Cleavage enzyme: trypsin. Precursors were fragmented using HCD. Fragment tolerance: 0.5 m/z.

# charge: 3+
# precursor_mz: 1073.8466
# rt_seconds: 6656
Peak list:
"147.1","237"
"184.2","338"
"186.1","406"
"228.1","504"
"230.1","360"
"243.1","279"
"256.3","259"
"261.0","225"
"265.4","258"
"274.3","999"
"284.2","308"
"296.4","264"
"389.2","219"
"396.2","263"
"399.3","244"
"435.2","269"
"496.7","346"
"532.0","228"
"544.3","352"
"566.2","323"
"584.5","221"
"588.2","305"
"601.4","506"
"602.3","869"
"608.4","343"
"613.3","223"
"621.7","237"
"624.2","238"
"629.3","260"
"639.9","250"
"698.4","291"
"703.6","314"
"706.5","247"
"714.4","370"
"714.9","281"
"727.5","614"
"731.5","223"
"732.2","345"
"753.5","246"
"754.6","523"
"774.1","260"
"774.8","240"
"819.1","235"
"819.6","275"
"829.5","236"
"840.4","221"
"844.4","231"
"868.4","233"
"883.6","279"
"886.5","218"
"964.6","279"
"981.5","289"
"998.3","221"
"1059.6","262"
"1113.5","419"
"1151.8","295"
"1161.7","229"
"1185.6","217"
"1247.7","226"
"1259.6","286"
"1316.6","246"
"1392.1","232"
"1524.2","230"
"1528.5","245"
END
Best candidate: no confident match